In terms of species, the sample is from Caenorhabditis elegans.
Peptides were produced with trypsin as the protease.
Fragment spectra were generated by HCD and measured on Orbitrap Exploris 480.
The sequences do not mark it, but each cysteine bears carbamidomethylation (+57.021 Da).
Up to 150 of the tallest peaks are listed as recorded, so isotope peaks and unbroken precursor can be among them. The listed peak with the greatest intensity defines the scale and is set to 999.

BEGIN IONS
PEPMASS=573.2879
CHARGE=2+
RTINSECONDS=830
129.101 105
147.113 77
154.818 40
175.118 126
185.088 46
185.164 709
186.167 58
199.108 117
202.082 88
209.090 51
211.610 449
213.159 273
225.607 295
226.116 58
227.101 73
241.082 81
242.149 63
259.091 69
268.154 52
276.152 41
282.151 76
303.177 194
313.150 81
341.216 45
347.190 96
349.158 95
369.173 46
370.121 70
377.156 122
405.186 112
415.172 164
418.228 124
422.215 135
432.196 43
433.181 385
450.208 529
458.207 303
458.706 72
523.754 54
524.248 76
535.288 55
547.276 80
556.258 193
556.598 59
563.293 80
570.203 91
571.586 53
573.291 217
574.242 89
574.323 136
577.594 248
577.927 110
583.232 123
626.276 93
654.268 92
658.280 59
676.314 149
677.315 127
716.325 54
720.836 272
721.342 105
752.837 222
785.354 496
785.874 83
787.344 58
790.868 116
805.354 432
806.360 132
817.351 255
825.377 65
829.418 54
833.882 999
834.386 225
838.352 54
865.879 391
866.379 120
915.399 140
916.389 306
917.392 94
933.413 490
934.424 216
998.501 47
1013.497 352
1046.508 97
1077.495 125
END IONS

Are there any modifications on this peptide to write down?
No reportable modification.

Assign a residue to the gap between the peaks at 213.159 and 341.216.
Peak-to-peak difference 128.057; matches glutamine (Q), residue mass 128.059.

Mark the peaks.
* 147.11 = y1+ +K
* 276.15 = y2+ +E
* 347.19 = y3+ +A
* 418.23 = y4+ +A
* 547.28 = y5+ +E
* 676.31 = y6+ +E
* 805.35 = y7+ +E
* 933.41 = y8+ +Q
* 1046.51 = y9+ +L
* 523.75 = y9++
* 213.16 = b2+ +VL
* 341.22 = b3+ +Q
* 129.10 = y1-H2O+
* 787.34 = y7-H2O+
* 915.40 = y8-H2O+
* 916.39 = y8-NH3+
* 458.21 = y8-H2O++
* 185.16 = a2+
* 186.17 = a2+ M+1
* 458.71 = y8-H2O++ M+1
* 677.32 = y6+ M+1
* 806.36 = y7+ M+1
* 917.39 = y8-NH3+ M+1
* 934.42 = y8+ M+1

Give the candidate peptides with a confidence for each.
1. VLQEEEAAEK | 0.99